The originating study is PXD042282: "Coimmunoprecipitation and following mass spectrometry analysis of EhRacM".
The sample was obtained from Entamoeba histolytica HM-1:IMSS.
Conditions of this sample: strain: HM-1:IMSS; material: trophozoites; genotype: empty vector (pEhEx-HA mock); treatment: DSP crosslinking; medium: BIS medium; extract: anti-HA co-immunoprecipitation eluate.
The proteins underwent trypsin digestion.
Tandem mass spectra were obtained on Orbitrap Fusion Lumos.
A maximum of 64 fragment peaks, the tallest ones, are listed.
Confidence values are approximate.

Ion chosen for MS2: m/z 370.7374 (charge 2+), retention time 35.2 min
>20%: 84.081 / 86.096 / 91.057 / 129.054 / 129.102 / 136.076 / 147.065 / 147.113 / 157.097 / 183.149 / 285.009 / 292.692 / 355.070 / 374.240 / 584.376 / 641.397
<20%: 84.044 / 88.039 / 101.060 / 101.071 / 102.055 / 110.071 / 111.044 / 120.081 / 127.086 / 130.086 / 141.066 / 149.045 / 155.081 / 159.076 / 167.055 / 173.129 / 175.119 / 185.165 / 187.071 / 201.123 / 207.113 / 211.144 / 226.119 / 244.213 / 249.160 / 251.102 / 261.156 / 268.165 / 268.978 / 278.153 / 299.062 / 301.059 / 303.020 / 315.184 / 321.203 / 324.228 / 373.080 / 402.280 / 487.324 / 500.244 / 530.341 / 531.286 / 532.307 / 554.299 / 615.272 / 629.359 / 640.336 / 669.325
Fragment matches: [(147.113, "y1 +K"), (261.156, "y2 +N"), (374.240, "y3 +L"), (487.324, "y4 +I"), (584.376, "y5 +P"), (292.692, "y5^2+"), (641.397, "y6 +G"), (321.203, "y6^2+"), (157.097, "b2 +VG"), (130.086, "y1-17"), (129.102, "a2"), (268.165, "int GPI"), (324.228, "int PIL"), (84.081, "immonium K-17"), (86.096, "immonium L/I")]
First choice: VGPILNK, probability 99%
Molecular formula: C34H61N9O9; Theoretical neutral mass: 739.4592 Da; Explained intensity: 37%; Backbone bonds with an ion: 6 of 6; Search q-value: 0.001; Protein: Hsc70-interacting protein, putative (EHI_158050, C4M2C4); Species: Entamoeba histolytica